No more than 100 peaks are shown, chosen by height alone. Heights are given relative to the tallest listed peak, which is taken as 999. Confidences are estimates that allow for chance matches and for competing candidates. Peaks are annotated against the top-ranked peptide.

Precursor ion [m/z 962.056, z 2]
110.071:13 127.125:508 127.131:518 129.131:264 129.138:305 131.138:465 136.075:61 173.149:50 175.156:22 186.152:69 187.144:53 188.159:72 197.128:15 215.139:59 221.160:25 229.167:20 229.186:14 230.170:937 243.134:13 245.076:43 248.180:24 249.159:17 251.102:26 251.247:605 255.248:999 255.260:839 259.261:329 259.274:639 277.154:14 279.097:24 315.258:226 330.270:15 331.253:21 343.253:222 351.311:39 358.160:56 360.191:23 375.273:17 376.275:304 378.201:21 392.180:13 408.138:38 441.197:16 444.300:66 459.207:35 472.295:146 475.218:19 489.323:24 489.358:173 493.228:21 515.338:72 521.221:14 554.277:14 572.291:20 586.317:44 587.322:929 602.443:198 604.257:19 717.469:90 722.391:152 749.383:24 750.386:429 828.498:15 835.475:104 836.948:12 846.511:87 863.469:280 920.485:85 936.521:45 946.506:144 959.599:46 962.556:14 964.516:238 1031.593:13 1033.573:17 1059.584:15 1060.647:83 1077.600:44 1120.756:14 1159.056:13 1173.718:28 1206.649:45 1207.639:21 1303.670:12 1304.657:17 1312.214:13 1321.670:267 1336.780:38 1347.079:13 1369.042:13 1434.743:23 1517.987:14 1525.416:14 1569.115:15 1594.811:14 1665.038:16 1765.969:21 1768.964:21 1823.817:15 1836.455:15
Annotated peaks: 127.125 is reporter ion; 127.131 is reporter ion; 129.131 is reporter ion; 129.138 is reporter ion; 131.138 is reporter ion; 136.075 is Y immonium; 187.144 is LT-CO internal; 197.128 is LT-H2O internal; 215.139 is LT internal; 230.170 is whole tag; 243.134 is IE internal; 245.076 is ED internal; 249.159 is YL-CO internal; 251.102 is DY-CO internal; 277.154 is YL internal; 279.097 is DY internal; 315.258 is a1; 343.253 is b1; 358.160 is IED internal; 360.191 is YLT-H2O internal; 376.275 is y1; 378.201 is YLT internal; 392.180 is DYL internal; 408.138 is EDY internal; 444.300 is a2; 459.207 is TIED internal; 472.295 is b2; 489.358 is y2; 493.228 is DYLT internal; 521.221 is EDYL internal; 587.322 is b3; 602.443 is y3; 717.469 is y4; 722.391 is a4; 750.386 is b4; 828.498 is y5-H2O; 835.475 is a5; 846.511 is y5; 863.469 is b5; 936.521 is a6; 946.506 is b6-H2O; 959.599 is y6; 964.516 is b6; 1059.584 is b7-H2O; 1060.647 is y7; 1077.600 is b7; 1173.718 is y8; 1206.649 is b8; 1303.670 is b9-H2O; 1321.670 is b9; 1336.780 is y9; 1434.743 is b10
Candidate: [TMT6plex]-LEDYLTIEDLLK[TMT6plex]
Probability: 99%
Modified residues: a TMT 6/10/11-plex tag on the N-terminus and a TMT 6/10/11-plex tag on K12 | Cleavages seen: 11 of 11 | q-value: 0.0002

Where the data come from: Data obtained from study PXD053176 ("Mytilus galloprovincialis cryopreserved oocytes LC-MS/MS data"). In terms of species, the sample is from Mytilus galloprovincialis. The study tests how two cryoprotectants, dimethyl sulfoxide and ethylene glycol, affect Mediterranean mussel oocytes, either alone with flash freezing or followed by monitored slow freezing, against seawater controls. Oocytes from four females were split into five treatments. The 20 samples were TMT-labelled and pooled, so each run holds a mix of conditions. Sample conditions: material: oocytes; multiplexed conditions: seawater control, DMSO 1.5 M, ethylene glycol 1.5 M, each cryoprotectant with flash freezing or monitored slow freezing; fraction: 5. Protease: trypsin. Instrument: LTQ Orbitrap Elite.